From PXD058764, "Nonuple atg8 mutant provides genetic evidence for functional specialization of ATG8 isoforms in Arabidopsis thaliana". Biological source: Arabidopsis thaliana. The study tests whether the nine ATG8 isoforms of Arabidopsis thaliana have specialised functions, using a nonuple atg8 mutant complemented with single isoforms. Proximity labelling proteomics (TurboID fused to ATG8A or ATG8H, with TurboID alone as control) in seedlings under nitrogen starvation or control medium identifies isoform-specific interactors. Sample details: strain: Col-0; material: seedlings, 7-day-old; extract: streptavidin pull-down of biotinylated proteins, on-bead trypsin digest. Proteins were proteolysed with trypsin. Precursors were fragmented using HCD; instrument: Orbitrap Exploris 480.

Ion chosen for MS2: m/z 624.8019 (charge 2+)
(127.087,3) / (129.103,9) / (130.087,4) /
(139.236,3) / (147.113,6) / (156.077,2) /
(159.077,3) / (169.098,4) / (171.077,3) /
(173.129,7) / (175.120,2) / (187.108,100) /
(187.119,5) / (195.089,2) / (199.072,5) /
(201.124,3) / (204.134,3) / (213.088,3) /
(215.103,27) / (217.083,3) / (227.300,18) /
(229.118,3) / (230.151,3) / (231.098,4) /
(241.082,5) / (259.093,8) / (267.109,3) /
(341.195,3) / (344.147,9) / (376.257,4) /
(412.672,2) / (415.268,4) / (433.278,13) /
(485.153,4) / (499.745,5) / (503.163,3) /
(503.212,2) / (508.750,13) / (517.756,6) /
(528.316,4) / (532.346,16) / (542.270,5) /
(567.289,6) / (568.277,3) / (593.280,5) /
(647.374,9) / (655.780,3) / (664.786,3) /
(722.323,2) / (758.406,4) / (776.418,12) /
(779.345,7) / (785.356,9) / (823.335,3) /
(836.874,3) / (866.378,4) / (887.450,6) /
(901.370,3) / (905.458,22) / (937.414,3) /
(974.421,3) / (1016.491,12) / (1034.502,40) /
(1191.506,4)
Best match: DVEEEDVGTKK
Confidence: 99%
Monoisotopic mass: 1247.5881 Da
Mass error: +0.9 ppm
Cleavages seen: 9 of 10
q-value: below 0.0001
Order taken from the database: T9-K10
Ions assigned:
129.10: y1-H2O
130.09: y1-NH3
147.11: y1
159.08: GT internal
187.11: a2
201.12: VE-CO internal
215.10: b2
229.12: VE internal
230.15: TK internal
231.10: EE-CO internal
241.08: EE-H2O internal
259.09: EE internal
344.15: b3
376.26: y3
415.27: y4-H2O
433.28: y4
503.16: EEED internal
508.75: y9-H2O++
517.76: y9++
532.35: y5
567.29: y10++
647.37: y6
758.41: y7-H2O
776.42: y7
887.45: y8-H2O
905.46: y8
1016.49: y9-H2O
1034.50: y9